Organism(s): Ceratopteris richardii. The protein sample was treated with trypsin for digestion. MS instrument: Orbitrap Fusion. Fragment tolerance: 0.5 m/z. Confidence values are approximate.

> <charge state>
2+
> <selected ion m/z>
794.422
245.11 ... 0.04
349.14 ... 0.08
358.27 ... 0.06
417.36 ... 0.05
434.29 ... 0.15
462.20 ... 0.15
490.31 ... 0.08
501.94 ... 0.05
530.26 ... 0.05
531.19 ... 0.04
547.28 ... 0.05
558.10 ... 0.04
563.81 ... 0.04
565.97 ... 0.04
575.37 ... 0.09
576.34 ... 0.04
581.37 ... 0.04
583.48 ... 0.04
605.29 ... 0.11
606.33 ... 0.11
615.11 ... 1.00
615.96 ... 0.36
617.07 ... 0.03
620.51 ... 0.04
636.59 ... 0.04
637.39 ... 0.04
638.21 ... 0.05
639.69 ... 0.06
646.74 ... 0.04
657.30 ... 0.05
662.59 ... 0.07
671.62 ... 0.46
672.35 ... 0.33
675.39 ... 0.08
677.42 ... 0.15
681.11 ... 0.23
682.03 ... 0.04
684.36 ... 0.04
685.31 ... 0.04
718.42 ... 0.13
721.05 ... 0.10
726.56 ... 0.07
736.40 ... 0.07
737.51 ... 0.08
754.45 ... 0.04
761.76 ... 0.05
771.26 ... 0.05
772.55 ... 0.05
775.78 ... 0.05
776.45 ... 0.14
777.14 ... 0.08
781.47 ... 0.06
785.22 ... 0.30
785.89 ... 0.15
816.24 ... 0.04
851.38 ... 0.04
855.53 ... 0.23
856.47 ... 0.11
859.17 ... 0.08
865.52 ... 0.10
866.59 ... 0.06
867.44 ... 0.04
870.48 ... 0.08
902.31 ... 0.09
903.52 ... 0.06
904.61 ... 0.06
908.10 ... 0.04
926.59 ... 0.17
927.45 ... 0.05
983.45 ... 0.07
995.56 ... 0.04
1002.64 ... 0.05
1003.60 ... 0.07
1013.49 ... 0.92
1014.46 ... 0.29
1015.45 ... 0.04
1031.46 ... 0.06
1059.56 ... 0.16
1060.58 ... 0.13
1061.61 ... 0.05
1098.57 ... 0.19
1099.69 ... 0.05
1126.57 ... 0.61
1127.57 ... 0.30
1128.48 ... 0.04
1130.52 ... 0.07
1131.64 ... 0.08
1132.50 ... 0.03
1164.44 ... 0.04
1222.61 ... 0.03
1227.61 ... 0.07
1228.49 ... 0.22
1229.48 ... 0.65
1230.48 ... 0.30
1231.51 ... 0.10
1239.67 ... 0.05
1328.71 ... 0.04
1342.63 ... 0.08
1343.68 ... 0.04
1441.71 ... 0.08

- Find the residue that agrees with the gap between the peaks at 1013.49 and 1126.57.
  The two peaks differ by 113.08; this matches leucine or isoleucine (L/I), residue mass 113.08.

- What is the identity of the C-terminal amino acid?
  Lysine (K).

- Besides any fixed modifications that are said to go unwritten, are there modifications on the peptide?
  None.

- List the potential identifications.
  FSNIISAHIDETIK
Conf.: very strong

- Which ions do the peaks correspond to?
  y4 = 490.31, y5 = 605.29, y6 = 718.42, y7 = 855.53, y8 = 926.59, y9 = 1013.49, y10 = 1126.57, y11 = 1239.67, y12^2+ = 677.42, y13^2+ = 721.05, b3 = 349.14, b4 = 462.20, b5 = 575.37, b8 = 870.48, b9 = 983.45, b10 = 1098.57, b11 = 1227.61, b12 = 1328.71, b13 = 1441.71, y9-18 = 995.56, y11-17 = 1222.61, a4 = 434.29, a5 = 547.28, p-18^2+ = 785.22, b5 isotope = 576.34, y7 isotope = 856.47, y8 isotope = 927.45, y9 isotope = 1014.46, b10 isotope = 1099.69, y10 isotope = 1127.57

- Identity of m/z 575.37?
  Ion b5 is the peak at m/z 575.37: the first 5 residues (FSNII), charge 1+.

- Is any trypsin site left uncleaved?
  No missed cleavages.

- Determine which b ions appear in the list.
  b3, b4, b5, b8, b9, b10, b11, b12 and b13.